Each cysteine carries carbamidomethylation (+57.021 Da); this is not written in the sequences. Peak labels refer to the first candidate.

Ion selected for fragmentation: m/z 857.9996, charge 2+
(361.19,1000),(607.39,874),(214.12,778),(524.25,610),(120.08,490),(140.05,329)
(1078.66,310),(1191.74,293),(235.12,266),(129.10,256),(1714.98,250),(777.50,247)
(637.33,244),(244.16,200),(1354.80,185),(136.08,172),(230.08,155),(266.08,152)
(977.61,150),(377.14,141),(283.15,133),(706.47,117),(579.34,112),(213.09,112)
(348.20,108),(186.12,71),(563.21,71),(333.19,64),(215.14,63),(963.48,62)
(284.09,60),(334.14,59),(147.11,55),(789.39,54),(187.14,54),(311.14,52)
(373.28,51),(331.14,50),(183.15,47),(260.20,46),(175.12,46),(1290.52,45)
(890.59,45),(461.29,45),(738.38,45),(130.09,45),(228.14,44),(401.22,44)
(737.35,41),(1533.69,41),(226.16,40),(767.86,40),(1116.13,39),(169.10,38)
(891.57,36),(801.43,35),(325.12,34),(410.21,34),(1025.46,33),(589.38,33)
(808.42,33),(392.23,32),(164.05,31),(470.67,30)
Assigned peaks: 147.11 (y(1) +K), 260.20 (y(2) +I), 373.28 (y(3) +L), 607.39 (y(5) +PH), 706.47 (y(6) +V), 777.50 (y(7) +A), 890.59 (y(8) +L), 977.61 (y(9) +S), 1078.66 (y(10) +T), 1191.74 (y(11) +L), 1354.80 (y(12) +Y), 214.12 (b(2) +[+43.0058]-AV), 361.19 (b(3) +F), 524.25 (b(4) +Y), 637.33 (b(5) +L), 738.38 (b(6) +T), 129.10 (y(1)-H2O), 130.09 (y(1)-NH3), 186.12 (a(2)), 333.19 (a(3)), 187.14 (int LT-CO), 215.14 (int LT), 235.12 (int PH), 283.15 (int FY-CO), 311.14 (int FY), 348.20 (int PHL), 410.21 (int VFY), 461.29 (int PHLI), 120.08 (Imm-F), 136.08 (Imm-Y)
Putative peptide: [+43.0058]-AVFYLTSLAVPHLIK - very likely, 90%
Share of listed intensity explained: 73% | Bond coverage: 12 of 14 | Source protein: Ketoreductase domain-containing protein (NEMVEDRAFT_v1g96329, A7RWS5) | Residues: 112-126 | Measured neutral mass: 1713.985 Da

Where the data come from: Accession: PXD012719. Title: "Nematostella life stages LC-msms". The sample analysed here came from Nematostella vectensis. Enzyme used for proteolysis: trypsin. The experiment used Q Exactive as its mass spectrometer. The peak lists were processed by MaxQuant, which moves fragments of known charge to their 1+ m/z.